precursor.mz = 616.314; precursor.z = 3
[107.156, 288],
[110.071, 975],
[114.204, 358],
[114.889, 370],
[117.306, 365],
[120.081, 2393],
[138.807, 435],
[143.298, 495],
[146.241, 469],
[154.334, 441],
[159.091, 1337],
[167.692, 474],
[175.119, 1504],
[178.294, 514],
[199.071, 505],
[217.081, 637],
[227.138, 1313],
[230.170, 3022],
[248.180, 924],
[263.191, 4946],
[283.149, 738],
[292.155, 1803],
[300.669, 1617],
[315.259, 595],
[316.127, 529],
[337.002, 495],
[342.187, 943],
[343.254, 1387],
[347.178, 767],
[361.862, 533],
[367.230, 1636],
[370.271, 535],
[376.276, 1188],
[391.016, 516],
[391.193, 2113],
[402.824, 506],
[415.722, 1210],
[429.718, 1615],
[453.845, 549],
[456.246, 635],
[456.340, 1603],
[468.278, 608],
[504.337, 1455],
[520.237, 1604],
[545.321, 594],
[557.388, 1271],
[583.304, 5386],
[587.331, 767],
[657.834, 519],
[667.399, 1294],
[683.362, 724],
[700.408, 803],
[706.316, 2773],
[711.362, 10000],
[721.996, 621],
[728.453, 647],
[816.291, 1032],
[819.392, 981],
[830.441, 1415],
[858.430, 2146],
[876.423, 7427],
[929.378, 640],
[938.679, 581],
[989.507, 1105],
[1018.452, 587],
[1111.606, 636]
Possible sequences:
1) (+229.16)-HTDQFLGIWESER (confident, 99%)
PTMs: a TMT 6/10/11-plex tag on the N-terminus | Explained intensity: 60% | Cleavages seen: 11 of 12 | Organism: Canis lupus | Residues whose order the peaks leave open: S11-E12
Assignments: 711.36 [b4], 876.42 [y7], 583.30 [b3], 230.17 [whole tag], 706.32 [y5], 120.08 [imm. F], 858.43 [b5], 391.19 [y3], 292.16 [b3^2], 367.23 [b1], 429.72 [b5^2], 520.24 [y4], 175.12 [y1], 830.44 [a5], 159.09 [imm. W], 989.51 [y8], 819.39 [y6], 110.07 [imm. H], 347.18 [b4-18^2], 283.15 [b3-18^2], 217.08 [int TD], 468.28 [b2], 316.13 [int WE], 199.07 [int TD-18]

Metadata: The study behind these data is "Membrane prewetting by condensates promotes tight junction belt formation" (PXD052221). The sample originates from Canis lupus familiaris. Sample conditions: strain: MDCK-II. Proteolysis: trypsin. The spectra were recorded on Orbitrap Fusion Lumos.